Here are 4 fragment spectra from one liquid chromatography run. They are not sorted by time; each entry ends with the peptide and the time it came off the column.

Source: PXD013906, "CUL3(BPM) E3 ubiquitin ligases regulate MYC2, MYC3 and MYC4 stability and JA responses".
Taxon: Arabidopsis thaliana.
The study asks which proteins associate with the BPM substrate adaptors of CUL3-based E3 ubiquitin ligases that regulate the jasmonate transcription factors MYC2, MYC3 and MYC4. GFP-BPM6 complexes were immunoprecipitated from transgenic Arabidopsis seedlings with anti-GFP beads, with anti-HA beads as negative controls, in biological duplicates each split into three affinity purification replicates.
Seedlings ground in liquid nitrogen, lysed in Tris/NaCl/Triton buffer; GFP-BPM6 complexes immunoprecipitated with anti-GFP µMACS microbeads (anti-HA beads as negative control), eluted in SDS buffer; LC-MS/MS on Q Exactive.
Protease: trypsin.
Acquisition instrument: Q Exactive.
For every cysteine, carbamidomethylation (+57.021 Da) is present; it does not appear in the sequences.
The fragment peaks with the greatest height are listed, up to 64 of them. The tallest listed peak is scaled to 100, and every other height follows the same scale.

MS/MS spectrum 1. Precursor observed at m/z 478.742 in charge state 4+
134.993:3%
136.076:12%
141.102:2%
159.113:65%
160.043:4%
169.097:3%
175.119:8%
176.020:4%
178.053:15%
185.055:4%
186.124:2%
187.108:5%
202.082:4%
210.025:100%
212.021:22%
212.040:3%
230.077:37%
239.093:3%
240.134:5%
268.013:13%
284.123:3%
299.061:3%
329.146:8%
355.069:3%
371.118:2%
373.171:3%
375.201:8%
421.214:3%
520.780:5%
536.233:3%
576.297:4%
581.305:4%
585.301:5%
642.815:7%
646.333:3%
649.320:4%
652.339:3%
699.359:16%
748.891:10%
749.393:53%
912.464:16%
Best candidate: SVDNVLDEKYPAYKDR, near certain, 99%
Interpreted peaks:
159.11	a2
749.39	y6
230.08	internal DN
699.36	y11^2
912.46	y7
136.08	imm(Y)
748.89	y12^2
329.15	internal VDN
175.12	y1
375.20	y6^2
642.82	y10^2
187.11	b2
520.78	y8^2
585.30	y9^2
581.31	y4
576.30	y9-H2O^2
202.08	internal DN-CO
284.12	b3-H2O
536.23	internal DEKY
652.34	y5
373.17	internal DEK
169.10	b2-H2O
tR = 73.0 min

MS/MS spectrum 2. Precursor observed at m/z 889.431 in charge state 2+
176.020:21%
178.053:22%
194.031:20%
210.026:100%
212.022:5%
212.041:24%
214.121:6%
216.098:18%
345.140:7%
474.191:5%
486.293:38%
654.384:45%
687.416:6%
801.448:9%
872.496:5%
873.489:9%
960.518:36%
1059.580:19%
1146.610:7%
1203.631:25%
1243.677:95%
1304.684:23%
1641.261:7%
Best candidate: SQEETGSVSADSALIQR, near certain, 99%
Interpreted peaks:
960.52	y9
1203.63	y12
1304.68	y13
1059.58	y10
216.10	b2
873.49	y8
1146.61	y11
345.14	b3
687.42	y6
474.19	b4
tR = 73.8 min

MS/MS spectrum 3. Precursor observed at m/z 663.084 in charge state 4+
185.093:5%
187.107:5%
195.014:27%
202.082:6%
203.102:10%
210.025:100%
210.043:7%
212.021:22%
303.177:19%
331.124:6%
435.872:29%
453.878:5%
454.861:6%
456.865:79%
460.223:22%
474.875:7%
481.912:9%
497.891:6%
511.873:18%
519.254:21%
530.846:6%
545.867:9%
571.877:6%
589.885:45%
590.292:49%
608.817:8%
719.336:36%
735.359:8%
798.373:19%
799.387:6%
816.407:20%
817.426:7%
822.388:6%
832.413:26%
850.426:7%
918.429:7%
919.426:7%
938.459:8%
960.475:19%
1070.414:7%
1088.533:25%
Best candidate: TTSDQLKDETSNLKQQLEASEQR, very likely, 90%
Interpreted peaks:
590.29	y5
719.34	y6
832.41	y7
1088.53	y9
519.25	y4
816.41	y14^2
303.18	y2
960.48	y8
203.10	b2
938.46	y16^2
608.82	y10^2
331.12	internal SDQ
185.09	b2-H2O
tR = 92.3 min

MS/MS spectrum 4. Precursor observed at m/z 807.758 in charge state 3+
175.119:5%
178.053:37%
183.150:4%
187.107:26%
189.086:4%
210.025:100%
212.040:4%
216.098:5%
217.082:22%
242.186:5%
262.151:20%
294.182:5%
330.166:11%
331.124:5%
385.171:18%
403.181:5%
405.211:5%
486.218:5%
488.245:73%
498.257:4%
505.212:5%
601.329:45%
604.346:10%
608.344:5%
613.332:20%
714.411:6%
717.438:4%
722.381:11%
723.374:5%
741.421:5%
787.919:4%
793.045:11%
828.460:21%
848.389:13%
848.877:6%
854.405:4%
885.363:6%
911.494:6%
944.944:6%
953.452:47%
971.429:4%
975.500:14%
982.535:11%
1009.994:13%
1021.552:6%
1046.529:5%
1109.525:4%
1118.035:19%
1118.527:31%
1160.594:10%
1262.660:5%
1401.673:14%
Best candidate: LKQAYLSQDLTNAM(ox)NILPESR, very likely, 90%
Interpreted peaks:
488.25	y4
601.33	y5
828.46	y7
262.15	y2
975.50	y8
982.54	y9-CH4SO
330.17	internal DLT
604.35	b5
911.49	y8-CH4SO
714.41	y6
175.12	y1
331.12	internal SQD
242.19	b2
1046.53	y9
tR = 103.8 min